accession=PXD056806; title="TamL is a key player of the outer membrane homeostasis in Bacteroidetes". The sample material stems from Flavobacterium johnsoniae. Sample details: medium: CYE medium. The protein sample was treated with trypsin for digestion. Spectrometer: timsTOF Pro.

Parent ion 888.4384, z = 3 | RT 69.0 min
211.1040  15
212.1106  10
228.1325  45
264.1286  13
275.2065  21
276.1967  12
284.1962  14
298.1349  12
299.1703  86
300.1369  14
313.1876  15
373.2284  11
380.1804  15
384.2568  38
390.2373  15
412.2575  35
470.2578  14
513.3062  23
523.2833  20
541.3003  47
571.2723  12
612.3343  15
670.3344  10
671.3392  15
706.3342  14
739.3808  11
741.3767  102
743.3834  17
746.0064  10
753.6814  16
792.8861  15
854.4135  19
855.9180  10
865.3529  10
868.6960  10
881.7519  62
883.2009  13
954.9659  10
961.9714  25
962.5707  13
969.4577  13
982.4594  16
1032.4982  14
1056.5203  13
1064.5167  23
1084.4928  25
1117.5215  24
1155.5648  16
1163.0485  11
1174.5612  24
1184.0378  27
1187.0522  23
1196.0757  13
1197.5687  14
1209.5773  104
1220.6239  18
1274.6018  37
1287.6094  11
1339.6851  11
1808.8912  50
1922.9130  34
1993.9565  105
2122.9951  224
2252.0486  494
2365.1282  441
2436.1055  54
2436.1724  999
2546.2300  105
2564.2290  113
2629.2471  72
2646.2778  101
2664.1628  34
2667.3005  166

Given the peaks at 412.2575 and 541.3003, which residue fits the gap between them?
Subtraction gives 129.0428, which matches the residue mass of glutamate (E) (129.0426).

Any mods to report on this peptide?
No reportable modification.

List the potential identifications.
VQALEEANNDLENKIQDWYDKK
Certainty: confident
Lower-ranked matches: none

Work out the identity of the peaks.
| m/z | ion |
|---|---|
| 211.1040 | b2-NH3 |
| 228.1325 | b2 |
| 275.2065 | y2 |
| 299.1703 | b3 |
| 313.1876 | QAL internal |
| 390.2373 | y3 |
| 412.2575 | b4 |
| 513.3062 | a5 |
| 523.2833 | b5-H2O |
| 541.3003 | b5 |
| 612.3343 | y9(2+) |
| 670.3344 | b6 |
| 739.3808 | y5 |
| 741.3767 | b7 |
| 854.4135 | y6 |
| 961.9714 | y15(2+) |
| 969.4577 | b9 |
| 982.4594 | y7 |
| 1084.4928 | b10 |
| 1117.5215 | y18-H2O(2+) |
| 1174.5612 | y19-NH3(2+) |
| 1197.5687 | b11 |
| 1209.5773 | y20-H2O(2+) |
| 1808.8912 | y14 |
| 1922.9130 | y15 |
| 1993.9565 | y16 |
| 2122.9951 | y17 |
| 2252.0486 | y18 |
| 2365.1282 | y19 |
| 2436.1724 | y20 |
| 2546.2300 | y21-H2O |
| 2564.2290 | y21 |

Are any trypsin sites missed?
The peptide has 2, after K14 and K21.

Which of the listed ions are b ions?
b2, b3, b4, b5, b6, b7, b9, b10 and b11.

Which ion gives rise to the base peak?
The peak at m/z 2436.1724 is the ion y20, which here means the last 20 residues (ALEEANNDLENKIQDWYDKK), charge 1+.

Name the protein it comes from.
Keratin, type I cytoskeletal 9 (KRT9, P35527, Homo sapiens), residues 171 to 192.